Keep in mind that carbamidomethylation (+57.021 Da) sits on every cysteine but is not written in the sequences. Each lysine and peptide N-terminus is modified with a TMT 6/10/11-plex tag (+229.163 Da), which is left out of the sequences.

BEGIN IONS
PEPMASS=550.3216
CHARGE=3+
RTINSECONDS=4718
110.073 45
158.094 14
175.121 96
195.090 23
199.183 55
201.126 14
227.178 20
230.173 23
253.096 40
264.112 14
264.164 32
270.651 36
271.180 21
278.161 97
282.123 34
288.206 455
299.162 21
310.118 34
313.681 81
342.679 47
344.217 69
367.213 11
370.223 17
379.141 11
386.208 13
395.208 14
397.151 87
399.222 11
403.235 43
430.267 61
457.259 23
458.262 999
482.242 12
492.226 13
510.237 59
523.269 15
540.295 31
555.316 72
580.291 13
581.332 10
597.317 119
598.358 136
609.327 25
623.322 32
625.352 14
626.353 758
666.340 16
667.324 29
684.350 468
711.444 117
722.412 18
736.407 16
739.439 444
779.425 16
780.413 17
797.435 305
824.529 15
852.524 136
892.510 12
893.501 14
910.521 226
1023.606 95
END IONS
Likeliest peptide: NNPAILISGHDLR, 99%
Modifications: only the fixed ones
Elemental formula: C69[13C]4H122N21[15N]O21
Monoisotopic mass: 1647.9259 Da
Precursor error: +10.3 ppm
Share of listed intensity explained: 93%
Cleavages seen: 12 of 12
Taxon: Desulfitobacterium hafniense
Observed mass: 1647.943 Da
Residues whose order the peaks leave open: none
Assignments: 175.121 -> y1, 288.206 -> y2, 403.235 -> y3, 540.295 -> y4, 270.651 -> y4^2+, 597.317 -> y5, 299.162 -> y5^2+, 684.350 -> y6, 342.679 -> y6^2+, 797.435 -> y7, 399.222 -> y7^2+, 910.521 -> y8, 1023.606 -> y9, 344.217 -> b1, 458.262 -> b2, 555.316 -> b3, 626.353 -> b4, 739.439 -> b5, 852.524 -> b6, 158.094 -> y1-NH3, 271.180 -> y2-NH3, 386.208 -> y3-NH3, 523.269 -> y4-NH3, 580.291 -> y5-NH3, 666.340 -> y6-H2O, 667.324 -> y6-NH3, 779.425 -> y7-H2O, 780.413 -> y7-NH3, 892.510 -> y8-H2O, 893.501 -> y8-NH3, 609.327 -> b4-NH3, 722.412 -> b5-NH3, 430.267 -> a2, 598.358 -> a4, 711.444 -> a5, 824.529 -> a6, 195.090 -> GH internal, 199.183 -> IL-CO internal, 201.126 -> IS internal, 227.178 -> IL internal, 253.096 -> HD internal, 264.112 -> SGH-H2O internal, 282.123 -> SGH internal, 310.118 -> GHD internal, 395.208 -> ISGH internal, 397.151 -> SGHD internal, 110.073 -> imm. H, 230.173 -> whole tag

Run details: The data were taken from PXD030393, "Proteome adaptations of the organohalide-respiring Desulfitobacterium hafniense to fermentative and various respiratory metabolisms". Sample origin: Desulfitobacterium hafniense DCB-2. Sample conditions: strain: DCB-2; material: cells; extract: OFF-Gel peptide fraction; fraction: 10. Protease for the digest: trypsin. Fragmentation by HCD; spectra measured on Orbitrap Fusion Lumos.